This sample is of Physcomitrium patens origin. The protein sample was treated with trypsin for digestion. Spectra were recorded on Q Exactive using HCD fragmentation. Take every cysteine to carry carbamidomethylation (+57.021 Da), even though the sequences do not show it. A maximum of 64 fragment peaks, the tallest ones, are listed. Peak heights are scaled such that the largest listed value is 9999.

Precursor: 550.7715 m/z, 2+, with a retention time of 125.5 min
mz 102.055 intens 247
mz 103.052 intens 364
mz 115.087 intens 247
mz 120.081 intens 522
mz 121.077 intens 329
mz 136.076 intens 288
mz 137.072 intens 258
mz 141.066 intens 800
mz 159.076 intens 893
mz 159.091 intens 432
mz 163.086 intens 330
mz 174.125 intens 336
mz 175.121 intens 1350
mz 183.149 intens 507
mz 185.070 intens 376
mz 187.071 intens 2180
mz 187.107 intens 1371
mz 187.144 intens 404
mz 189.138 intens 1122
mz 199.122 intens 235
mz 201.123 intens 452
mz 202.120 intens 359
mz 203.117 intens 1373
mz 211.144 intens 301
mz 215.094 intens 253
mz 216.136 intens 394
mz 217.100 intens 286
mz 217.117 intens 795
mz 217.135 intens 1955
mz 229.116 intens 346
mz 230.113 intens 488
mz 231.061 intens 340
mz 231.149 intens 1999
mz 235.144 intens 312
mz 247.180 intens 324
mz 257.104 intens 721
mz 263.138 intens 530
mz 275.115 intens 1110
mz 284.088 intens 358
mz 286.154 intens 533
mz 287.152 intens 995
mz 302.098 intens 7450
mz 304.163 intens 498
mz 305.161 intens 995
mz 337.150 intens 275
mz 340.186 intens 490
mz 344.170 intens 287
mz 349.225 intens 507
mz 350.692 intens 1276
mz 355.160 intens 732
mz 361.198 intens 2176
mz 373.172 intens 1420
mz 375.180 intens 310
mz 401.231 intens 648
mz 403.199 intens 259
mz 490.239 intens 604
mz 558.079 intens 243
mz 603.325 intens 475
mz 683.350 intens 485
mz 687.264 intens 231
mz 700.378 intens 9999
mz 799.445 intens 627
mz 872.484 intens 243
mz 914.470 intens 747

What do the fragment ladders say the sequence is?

For precursor m/z 550.7715 and charge 2+: neutral mass 1099.528 Da.

Here is the y series, read from the C-terminus and starting from water plus a proton (19.018):
y1 175.121: +156.103 = R
y2 361.198: +186.077 = W
y3 490.239: +129.041 = E
y4 603.325: +113.086 = L/I
y5 700.378: +97.053 = P
y6 799.445: +99.067 = V
y7 914.470: +115.025 = D
Subtracting the last y ion from MH+: 186.07 = possibly W, or A + D, or E + G (order not shown)

b ions, from the N-terminus, starting at a proton (1.007):
b 187.071: +186.064 = possibly W, or A + D, or E + G (order not shown)
b 302.098: +115.027 = D

Reading, N- to C-terminus: (186.064 Da)DVPLEWR (unresolved stretches are given as masses). Leu and Ile weigh the same, so both are written L.

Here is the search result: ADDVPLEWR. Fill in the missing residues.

186.064 Da is AD, whose residues add up to 186.064.
The peptide's calculated mass is 1099.530 Da.

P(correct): 0.99
Matched peaks: [(102.055, "immonium E"), (159.076, "a2"), (159.091, "immonium W"), (175.121, "y1"), (183.149, "int(PL-CO)"), (187.071, "b2"), (211.144, "int(PL)"), (231.061, "int(DD)"), (284.088, "b3-H2O"), (302.098, "b3"), (340.186, "int(PLE)"), (344.170, "y2-NH3"), (350.692, "y5^2+"), (361.198, "y2"), (490.239, "y3"), (603.325, "y4"), (683.350, "y5-NH3"), (700.378, "y5"), (799.445, "y6"), (914.470, "y7")]